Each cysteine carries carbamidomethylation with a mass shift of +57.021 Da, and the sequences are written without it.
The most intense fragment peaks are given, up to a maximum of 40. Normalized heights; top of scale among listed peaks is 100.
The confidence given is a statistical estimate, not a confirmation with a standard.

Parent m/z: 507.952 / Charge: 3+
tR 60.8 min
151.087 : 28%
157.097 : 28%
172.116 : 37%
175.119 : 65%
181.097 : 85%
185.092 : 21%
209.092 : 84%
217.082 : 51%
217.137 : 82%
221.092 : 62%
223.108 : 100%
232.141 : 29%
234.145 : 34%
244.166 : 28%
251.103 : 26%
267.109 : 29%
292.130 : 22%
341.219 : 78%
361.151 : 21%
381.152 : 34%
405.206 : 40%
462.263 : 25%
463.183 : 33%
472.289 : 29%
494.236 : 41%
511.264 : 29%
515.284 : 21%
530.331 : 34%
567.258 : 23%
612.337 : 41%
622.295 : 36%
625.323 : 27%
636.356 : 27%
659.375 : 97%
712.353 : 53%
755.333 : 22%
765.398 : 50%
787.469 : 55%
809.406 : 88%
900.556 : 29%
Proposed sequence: HENLQLKEELLR (prob. 99%)
Formula: C66H112N20O21; Calculated monoisotopic mass: 1520.8311 Da; Share of listed intensity explained: 25%; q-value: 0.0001; Neutral mass: 1520.834 Da
Interpreted peaks:
y1 +R: 175.119
y4 +ELL: 530.331
y5 +E: 659.375
y6 +K: 787.469
y7 +L: 900.556
y11+++: 462.263
b2 +HE: 267.109
b3 +N: 381.152
b4 +L: 494.236
b5 +Q: 622.295

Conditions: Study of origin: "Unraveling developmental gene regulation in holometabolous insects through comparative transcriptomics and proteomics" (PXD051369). The sample derives from Bombyx mori. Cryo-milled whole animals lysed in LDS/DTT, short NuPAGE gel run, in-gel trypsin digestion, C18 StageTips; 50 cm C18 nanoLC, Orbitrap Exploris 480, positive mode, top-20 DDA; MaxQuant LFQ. Sample details: material: whole animal; time: egg, freshly laid (white); stage: egg. The protease here was trypsin. Instrument and fragmentation method: Orbitrap Exploris 480, HCD.